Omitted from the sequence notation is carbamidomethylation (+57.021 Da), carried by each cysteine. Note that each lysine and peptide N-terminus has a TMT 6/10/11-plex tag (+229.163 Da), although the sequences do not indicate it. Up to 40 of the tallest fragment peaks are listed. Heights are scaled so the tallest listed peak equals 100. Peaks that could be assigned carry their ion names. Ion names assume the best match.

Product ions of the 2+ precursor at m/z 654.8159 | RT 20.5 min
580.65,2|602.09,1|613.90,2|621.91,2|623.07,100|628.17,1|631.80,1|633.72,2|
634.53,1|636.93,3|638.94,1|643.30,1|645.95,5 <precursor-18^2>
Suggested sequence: CM(+15.99)EGGLSGPR
Confidence: about even
Precursor neutral mass: 1307.617 Da

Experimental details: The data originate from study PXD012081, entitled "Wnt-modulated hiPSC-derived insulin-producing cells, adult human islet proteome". Taxonomy: Homo sapiens. Recorded for this sample: run type: fraction series; material: hiPSC-derived pancreatic endocrine cells and adult pancreatic islets (mixed in TMT pool); extract: basic pH reversed-phase peptide fraction. The protease used was trypsin. Data were collected with CID fragmentation on Orbitrap Fusion. Fragment tolerance: 0.5 m/z.